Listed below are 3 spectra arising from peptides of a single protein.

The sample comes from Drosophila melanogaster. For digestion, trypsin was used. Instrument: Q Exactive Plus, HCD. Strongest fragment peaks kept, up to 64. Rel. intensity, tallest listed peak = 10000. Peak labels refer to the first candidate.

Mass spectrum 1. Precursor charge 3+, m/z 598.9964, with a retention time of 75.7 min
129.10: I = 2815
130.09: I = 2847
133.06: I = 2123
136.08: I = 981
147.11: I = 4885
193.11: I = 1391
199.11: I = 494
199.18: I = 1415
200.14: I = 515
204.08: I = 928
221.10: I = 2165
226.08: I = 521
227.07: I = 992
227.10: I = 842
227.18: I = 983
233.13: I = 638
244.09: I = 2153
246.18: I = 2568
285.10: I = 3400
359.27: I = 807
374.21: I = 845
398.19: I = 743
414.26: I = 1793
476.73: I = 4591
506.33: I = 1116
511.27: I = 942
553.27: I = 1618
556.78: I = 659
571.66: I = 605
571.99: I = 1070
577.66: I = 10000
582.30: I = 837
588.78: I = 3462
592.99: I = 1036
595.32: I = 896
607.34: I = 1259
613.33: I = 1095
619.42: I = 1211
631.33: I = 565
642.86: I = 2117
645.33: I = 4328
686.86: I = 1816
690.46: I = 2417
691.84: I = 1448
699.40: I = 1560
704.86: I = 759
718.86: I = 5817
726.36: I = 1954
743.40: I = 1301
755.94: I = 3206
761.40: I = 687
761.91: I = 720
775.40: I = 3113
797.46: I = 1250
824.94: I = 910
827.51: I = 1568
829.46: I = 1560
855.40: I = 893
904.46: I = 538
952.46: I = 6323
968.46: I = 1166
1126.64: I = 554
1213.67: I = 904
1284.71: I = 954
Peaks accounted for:
y1-H2O 129.10
y1-NH3 130.09
y1 147.11
int. LL-CO 199.18
b2-CH4SO 221.10
int. LL 227.18
y2 246.18
b2 285.10
y3 359.27
int. M[+15.9949]LL 374.21
b3 398.19
y7 2+ 414.26
y4 506.33
b4 511.27
b11 2+ 553.27
precursor-CH4SO 3+ 577.66
b5 582.30
b12 2+ 588.78
precursor-H2O 3+ 592.99
y12 2+ 607.34
y5 619.42
y13 2+ 642.86
b13 2+ 645.33
y6 690.46
y14 2+ 699.40
b14 2+ 718.86
b7 726.36
y15 2+ 755.94
b15 2+ 775.40
y16-CH4SO 2+ 797.46
b16 2+ 824.94
y7 827.51
y16 2+ 829.46
b10-CH4SO 904.46
b10 968.46
y11 1126.64
y12 1213.67
y13 1284.71
Match: HM[+15.9949]LLASGGGQHAIFLVK, 0.99

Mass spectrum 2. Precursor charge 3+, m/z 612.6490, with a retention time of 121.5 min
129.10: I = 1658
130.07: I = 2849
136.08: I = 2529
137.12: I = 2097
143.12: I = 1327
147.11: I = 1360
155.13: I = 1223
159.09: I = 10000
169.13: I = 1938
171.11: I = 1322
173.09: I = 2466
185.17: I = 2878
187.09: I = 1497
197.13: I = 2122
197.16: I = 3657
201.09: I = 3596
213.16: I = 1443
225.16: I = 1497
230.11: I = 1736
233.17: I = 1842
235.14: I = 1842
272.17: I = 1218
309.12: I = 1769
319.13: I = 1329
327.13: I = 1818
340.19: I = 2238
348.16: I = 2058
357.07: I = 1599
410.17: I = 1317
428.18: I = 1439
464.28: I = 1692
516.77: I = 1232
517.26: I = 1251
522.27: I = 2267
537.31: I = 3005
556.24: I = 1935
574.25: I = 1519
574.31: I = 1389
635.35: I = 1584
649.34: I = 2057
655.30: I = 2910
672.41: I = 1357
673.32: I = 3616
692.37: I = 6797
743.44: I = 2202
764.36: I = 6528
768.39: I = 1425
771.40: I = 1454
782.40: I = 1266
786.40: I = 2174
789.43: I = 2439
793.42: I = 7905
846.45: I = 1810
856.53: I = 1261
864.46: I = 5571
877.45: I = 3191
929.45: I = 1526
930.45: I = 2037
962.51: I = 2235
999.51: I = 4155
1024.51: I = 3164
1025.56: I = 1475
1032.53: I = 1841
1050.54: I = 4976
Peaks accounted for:
y1-H2O 129.10
int. GL-CO 143.12
y1 147.11
W immonium 159.09
int. GL 171.11
int. AT 173.09
int. VI-CO 185.17
int. VI 213.16
int. QT 230.11
b3-H2O 327.13
b4-H2O 428.18
y9-H2O 2+ 516.77
y9-NH3 2+ 517.26
y4 522.27
b5-H2O 556.24
b5 574.25
y5 635.35
b6-H2O 655.30
b6 673.32
y6 692.37
b7-H2O 768.39
b7 786.40
y7 793.42
y8-H2O 846.45
y8 864.46
y9-H2O 1032.53
y9 1050.54
Match: ESQTQVIWATGLNNFK, 0.99

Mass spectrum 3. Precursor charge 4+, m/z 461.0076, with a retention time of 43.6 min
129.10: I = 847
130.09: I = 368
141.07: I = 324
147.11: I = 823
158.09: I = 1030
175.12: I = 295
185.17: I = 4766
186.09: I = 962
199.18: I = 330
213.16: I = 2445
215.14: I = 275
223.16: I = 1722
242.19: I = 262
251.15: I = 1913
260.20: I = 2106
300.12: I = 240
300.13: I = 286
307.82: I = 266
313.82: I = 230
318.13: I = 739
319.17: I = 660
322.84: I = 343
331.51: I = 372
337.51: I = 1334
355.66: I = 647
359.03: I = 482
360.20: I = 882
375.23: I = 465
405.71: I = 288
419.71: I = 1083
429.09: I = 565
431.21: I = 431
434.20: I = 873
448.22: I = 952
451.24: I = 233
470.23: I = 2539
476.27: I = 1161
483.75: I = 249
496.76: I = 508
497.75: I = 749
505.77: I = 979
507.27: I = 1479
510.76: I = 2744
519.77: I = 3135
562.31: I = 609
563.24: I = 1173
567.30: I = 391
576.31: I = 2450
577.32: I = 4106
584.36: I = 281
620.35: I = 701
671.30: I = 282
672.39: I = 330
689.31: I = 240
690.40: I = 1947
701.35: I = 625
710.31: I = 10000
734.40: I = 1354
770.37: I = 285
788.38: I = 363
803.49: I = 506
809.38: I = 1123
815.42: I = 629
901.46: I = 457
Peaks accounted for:
y1-H2O 129.10
y1-NH3 130.09
y1 147.11
int. GQ-CO 158.09
int. VI-CO 185.17
int. GQ 186.09
int. VI 213.16
int. LT 215.14
a2 223.16
y2-H2O 242.19
b2 251.15
y2 260.20
int. TTD-H2O 300.12
b9 3+ 313.82
int. TTD 318.13
y3 375.23
b8 2+ 419.71
int. LTTD 431.21
b9 2+ 470.23
y4 476.27
b10-H2O 2+ 510.76
b10 2+ 519.77
b11-H2O 2+ 567.30
b11 2+ 576.31
y5 577.32
y6-H2O 672.39
y6 690.40
b7 701.35
y7 803.49
Match: HIAGGQHHTVILTTDLK, 0.99

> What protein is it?
Regulator of chromosome condensation (Rcc1, P25171).

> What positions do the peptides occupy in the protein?
ESQTQVIWATGLNNFK (257-272), HIAGGQHHTVILTTDLK (297-313), HMLLASGGGQHAIFLVK (400-416).

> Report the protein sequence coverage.
Together they cover 50 out of 547 residues (9%).